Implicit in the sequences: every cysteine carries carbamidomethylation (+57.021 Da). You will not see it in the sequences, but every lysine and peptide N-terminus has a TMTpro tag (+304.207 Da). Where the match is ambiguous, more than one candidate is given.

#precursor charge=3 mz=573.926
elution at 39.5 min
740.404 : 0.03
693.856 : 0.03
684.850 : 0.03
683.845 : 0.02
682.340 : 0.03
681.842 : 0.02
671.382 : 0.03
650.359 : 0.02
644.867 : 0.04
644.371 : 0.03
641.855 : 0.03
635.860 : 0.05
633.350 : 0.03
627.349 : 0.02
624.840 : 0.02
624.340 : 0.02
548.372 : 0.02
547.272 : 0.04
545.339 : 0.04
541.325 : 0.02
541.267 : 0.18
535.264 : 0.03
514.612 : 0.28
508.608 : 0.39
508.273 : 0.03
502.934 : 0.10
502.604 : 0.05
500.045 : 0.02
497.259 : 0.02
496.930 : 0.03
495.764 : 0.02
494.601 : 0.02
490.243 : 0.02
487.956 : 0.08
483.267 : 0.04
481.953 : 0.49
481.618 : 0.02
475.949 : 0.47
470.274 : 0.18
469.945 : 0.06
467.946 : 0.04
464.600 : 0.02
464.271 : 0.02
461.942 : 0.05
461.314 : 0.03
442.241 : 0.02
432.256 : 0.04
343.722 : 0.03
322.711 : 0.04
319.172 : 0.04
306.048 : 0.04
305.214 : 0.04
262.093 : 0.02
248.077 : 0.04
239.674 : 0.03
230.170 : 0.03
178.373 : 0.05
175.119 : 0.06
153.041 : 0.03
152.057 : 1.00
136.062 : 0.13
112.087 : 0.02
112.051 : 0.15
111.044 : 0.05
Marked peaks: [(541.267, "p-H3PO4³⁺"), (175.119, "y1"), (305.214, "tag ion"), (432.256, "y4"), (545.339, "y5"), (319.172, "y3"), (343.722, "b3-H3PO4²⁺"), (461.314, "b1"), (671.382, "y7-H3PO4"), (112.087, "immonium R-NH3")]
Top hit: RS[Phospho]RS[Phospho]GS[Phospho]IIGSR
Chance of being right: 0.90
Calculated monoisotopic mass: 1718.7592 Da | Intensity explained: 10% | Bonds covered: 5 of 10 | Precursor neutral mass: 1718.756 Da

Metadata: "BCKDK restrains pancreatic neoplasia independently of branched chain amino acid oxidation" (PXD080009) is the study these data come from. Sample source (organism): Mus musculus. Protease used: trypsin. The measurements used Orbitrap Fusion Lumos as the mass spectrometer and HCD for fragmentation.